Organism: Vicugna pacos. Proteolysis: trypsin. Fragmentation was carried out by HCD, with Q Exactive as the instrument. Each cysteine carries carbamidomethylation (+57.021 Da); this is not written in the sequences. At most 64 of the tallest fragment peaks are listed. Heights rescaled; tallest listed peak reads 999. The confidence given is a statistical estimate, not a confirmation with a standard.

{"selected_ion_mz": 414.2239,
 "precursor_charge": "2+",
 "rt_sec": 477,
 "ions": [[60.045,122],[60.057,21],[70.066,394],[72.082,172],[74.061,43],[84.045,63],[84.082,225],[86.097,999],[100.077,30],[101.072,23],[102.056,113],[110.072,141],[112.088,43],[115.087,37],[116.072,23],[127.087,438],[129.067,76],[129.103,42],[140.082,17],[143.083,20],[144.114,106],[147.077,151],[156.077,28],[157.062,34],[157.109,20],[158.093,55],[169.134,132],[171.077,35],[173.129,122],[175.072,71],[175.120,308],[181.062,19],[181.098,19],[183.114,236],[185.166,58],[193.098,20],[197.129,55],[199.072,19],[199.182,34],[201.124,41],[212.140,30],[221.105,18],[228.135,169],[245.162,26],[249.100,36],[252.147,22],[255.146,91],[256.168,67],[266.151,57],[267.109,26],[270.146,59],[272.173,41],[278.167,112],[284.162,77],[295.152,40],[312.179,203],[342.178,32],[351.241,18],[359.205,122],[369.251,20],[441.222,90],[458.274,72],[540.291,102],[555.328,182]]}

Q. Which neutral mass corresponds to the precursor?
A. 826.433 Da. Working: subtract the proton mass 1.00728 from the m/z, then multiply by 2.

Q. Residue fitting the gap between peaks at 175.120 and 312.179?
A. Spacing 137.059 -> histidine (H), residue mass 137.059.

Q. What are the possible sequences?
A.
* SSLVQ(deam)HR, probability 99%

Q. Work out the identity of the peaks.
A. {"a1": 60.045, "immonium V": 72.082, "immonium L/I": 86.097, "immonium H": 110.072, "immonium R-NH3": 112.088, "a2": 147.077, "b2-H2O": 157.062, "y1-H2O": 157.109, "y1-NH3": 158.093, "internal SL-CO": 173.129, "b2": 175.072, "y1": 175.120, "internal SL-H2O": 183.114, "internal SL": 201.124, "internal Q(deam)H": 267.109, "b3-H2O": 270.146, "y2-NH3": 295.152, "y2": 312.179, "y3": 441.222, "y4": 540.291}

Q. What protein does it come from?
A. Complement C3 (C3, A0A6I9IV73), residues 1305 to 1311.

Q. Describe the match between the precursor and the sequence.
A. The calculated value is m/z 414.2221, and the resulting error is +4.3 ppm.